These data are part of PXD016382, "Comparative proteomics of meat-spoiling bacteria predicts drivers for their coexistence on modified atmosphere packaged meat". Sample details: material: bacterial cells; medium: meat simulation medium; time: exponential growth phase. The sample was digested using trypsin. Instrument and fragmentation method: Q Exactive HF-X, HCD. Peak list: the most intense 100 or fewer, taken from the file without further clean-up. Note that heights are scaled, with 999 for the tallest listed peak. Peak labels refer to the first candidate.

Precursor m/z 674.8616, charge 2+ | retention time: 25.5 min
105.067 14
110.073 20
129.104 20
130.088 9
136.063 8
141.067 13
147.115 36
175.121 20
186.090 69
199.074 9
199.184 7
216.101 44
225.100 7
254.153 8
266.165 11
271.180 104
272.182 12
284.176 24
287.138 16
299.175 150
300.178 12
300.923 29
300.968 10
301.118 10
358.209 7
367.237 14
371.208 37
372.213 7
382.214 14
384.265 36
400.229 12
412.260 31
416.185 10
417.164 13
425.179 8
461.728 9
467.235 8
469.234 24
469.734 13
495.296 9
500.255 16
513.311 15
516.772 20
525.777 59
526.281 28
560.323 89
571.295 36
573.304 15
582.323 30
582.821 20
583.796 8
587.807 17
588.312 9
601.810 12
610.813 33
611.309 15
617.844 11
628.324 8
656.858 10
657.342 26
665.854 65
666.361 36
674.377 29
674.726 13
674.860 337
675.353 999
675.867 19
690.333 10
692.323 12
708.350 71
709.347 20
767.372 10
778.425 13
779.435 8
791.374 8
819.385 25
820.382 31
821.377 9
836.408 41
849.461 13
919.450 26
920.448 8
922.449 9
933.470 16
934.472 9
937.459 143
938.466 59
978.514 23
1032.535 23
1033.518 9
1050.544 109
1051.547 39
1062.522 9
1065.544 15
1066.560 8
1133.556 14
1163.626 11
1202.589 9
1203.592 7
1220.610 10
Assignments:
ion	m/z
imm. H	110.07
y1-H2O	129.10
y1-NH3	130.09
y1	147.12
b3	186.09
int(SH)	225.10
y2-H2O	266.17
a4	271.18
a4 M+1	272.18
y2	284.18
b4	299.18
b4 M+1	300.18
y3	371.21
y3 M+1	372.21
a5	384.27
b5	412.26
y8 2+	469.23
y8 2+ M+1	469.73
b6-H2O	495.30
y4	500.26
b6	513.31
y9-H2O 2+	516.77
y9 2+	525.78
y9 2+ M+1	526.28
y5	571.30
y10 2+	582.32
y10 2+ M+1	582.82
b12 2+	601.81
y11 2+	617.84
precursor-H2O 2+	665.85
precursor-H2O 2+ M+1	666.36
precursor 2+	674.86
y6-H2O	690.33
y6	708.35
y6 M+1	709.35
b8	778.43
b8 M+1	779.44
y7-NH3	819.39
y7	836.41
b9	849.46
y8-H2O	919.45
y8-H2O M+1	920.45
y8	937.46
y8 M+1	938.47
b10	978.51
y9-H2O	1032.54
y9-NH3	1033.52
y9	1050.54
y9 M+1	1051.55
b11	1065.54
y10	1163.63
Interpretation: GGAILTQHAESHK [confident, 99%]
Mods: none
Formula: C57H93N19O19
Monoisotopic mass: 1347.6895 Da
Measured neutral mass: 1347.709 Da
Termini: one end was not made by the enzyme
Order not fixed by the main ion series: none